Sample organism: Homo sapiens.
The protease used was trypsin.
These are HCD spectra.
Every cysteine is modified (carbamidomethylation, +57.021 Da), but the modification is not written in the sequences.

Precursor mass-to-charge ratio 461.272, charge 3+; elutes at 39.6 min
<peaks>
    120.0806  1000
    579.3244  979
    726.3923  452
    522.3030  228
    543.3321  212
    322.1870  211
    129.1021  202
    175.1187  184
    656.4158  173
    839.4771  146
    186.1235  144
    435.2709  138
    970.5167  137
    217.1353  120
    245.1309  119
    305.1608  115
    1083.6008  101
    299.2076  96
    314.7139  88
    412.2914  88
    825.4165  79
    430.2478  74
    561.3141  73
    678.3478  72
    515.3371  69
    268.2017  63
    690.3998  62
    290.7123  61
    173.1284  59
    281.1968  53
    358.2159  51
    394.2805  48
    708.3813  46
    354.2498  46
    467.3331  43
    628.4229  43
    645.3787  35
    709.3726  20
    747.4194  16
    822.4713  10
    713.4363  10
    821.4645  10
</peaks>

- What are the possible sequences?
  IGKLMLFGSIFR - secure, 99%

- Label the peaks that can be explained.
  175.1187: y1, 322.1870: y2, 435.2709: y3, 522.3030: y4, 579.3244: y5, 726.3923: y6, 839.4771: y7, 970.5167: y8, 1083.6008: y9, 299.2076: b3, 412.2914: b4, 543.3321: b5, 656.4158: b6, 305.1608: y2-NH3, 561.3141: y5-H2O, 708.3813: y6-H2O, 709.3726: y6-NH3, 821.4645: y7-H2O, 281.1968: b3-H2O, 394.2805: b4-H2O, 515.3371: a5, 628.4229: a6, 186.1235: internal GK, 217.1353: internal LM-CO, 245.1309: internal LM, 358.2159: internal LML, 430.2478: internal GKLM, 120.0806: imm. F, 822.4713: y7-H2O 13C

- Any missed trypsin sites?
  The enzyme failed to cut after K3, giving a count of 1.

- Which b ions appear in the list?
  b3, b4, b5 and b6.

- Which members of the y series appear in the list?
  y1, y2, y3, y4, y5, y6, y7, y8 and y9.